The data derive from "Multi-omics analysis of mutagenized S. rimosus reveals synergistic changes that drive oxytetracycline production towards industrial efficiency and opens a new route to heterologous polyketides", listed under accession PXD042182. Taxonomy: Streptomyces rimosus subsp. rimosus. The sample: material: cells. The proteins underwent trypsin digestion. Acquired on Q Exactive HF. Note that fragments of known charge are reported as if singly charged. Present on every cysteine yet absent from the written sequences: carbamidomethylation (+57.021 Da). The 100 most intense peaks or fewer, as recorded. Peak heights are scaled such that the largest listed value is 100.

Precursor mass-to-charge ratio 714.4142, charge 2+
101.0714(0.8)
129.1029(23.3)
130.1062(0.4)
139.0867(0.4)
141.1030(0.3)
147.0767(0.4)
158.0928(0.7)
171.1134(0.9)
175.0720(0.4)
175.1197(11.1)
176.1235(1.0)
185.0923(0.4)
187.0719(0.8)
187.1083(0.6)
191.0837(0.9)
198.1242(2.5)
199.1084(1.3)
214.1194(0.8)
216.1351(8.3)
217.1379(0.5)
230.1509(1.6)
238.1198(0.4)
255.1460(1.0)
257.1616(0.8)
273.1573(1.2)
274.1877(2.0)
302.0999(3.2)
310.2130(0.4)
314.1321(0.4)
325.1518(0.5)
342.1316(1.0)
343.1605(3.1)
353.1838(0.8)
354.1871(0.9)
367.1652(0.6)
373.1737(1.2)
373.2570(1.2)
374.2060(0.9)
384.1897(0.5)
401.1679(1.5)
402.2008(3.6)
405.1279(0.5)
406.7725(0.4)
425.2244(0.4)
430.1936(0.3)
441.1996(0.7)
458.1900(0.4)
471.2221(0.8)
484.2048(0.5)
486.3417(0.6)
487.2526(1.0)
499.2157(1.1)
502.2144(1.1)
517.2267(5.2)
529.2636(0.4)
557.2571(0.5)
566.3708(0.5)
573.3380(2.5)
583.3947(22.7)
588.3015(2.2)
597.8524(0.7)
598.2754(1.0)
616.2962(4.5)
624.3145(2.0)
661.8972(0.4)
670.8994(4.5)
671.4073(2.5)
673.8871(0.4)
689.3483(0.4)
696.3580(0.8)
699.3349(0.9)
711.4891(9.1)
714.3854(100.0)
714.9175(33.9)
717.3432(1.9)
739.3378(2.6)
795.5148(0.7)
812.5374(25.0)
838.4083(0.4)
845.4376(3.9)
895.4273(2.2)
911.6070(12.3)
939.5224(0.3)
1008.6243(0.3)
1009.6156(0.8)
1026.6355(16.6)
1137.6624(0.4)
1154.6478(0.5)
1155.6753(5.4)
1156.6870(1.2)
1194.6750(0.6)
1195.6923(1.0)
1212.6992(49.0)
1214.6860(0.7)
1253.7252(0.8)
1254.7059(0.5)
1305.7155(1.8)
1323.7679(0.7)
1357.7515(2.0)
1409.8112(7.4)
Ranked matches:
1) SKGEDVTKPLVVR: 99%
Modified residues: none; Monoisotopic mass: 1426.8144 Da; Source protein: Succinate--CoA ligase [ADP-forming] subunit beta (sucC, A0ABY3Z1Y8); Precursor neutral mass: 1426.814 Da; Residues whose order the peaks leave open: none
Assignments: 158.0928 y1-17 | 175.1197 y1 | 176.1235 y1 13C | 187.0719 int. GE | 198.1242 b2-18 | 199.1084 b2-17 | 216.1351 b2 | 217.1379 b2 13C | 230.1509 int. TK | 255.1460 b3-18 | 257.1616 y2-17 | 273.1573 b3 | 274.1877 y2 | 302.0999 int. GED | 310.2130 int. PLV | 373.2570 y3 | 374.2060 a4 | 384.1897 b4-18 | 401.1679 int. GEDV | 402.2008 b4 | 406.7725 y7(2+) | 430.1936 int. KGED | 486.3417 y4 | 499.2157 b5-18 | 517.2267 b5 | 566.3708 y5-17 | 583.3947 y5 | 588.3015 a6 | 597.8524 y11-18(2+) | 616.2962 b6 | 661.8972 y12-18(2+) | 670.8994 y12(2+) | 671.4073 y12(2+) 13C | 689.3483 a7 | 699.3349 b7-18 | 711.4891 y6 | 717.3432 b7 | 795.5148 y7-17 | 812.5374 y7 | 845.4376 b8 | 911.6070 y8 | 1008.6243 y9-18 | 1009.6156 y9-17 | 1026.6355 y9 | 1137.6624 y10-18 | 1154.6478 b11 | 1155.6753 y10 | 1156.6870 y10 13C | 1212.6992 y11 | 1253.7252 b12 | 1323.7679 y12-17